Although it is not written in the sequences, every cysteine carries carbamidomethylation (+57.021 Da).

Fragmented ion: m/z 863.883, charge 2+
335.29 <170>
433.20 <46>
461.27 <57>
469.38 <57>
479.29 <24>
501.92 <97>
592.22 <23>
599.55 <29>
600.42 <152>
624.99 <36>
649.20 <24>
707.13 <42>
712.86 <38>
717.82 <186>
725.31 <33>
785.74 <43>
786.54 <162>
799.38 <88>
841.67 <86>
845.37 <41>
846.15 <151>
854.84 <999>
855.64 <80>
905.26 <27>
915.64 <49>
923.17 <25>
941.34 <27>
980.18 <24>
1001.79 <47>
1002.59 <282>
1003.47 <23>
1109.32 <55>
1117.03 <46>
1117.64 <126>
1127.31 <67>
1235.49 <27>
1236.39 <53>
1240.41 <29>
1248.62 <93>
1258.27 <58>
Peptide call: EYWMDSEGEMK(+6.02)PGR(+6.02)
Assignment confidence: confident, 99%
Formula: C61[13C]12H107N19O25S2; Monoisotopic mass: 1725.7530 Da; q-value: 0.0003; Organism: Mus musculus; Order taken from the database: G8-E9, P12-R14
Fragment matches: 335.29 [y3 +PGR(+6.02)], 469.38 [y4 +K(+6.02)], 600.42 [y5 +M], 786.54 [y7 +GE], 915.64 [y8 +E], 1002.59 [y9 +S], 501.92 [y9^2+], 1117.64 [y10 +D], 1248.62 [y11 +M], 624.99 [y11^2+], 717.82 [y12^2+ +W], 799.38 [y13^2+ +Y], 479.29 [b3 +EYW], 725.31 [b5 +MD], 941.34 [b7 +SE], 461.27 [b3-H2O], 592.22 [b4-H2O], 1240.41 [b10-H2O], 854.84 [prec-H2O^2+], 1003.47 [y9 iso1]

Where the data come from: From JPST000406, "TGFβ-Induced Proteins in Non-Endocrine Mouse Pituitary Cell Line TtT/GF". Sample: Mus musculus. The sample: strain: TtT/GF; material: cultured cells; silac mix: vehicle (light) and SB431542 TGFβ receptor I inhibitor (heavy); fraction: fraction 3. Protein digestion was performed with trypsin. Spectra were acquired on LTQ Orbitrap. Fragment masses are of low resolution, good to about 0.5 m/z.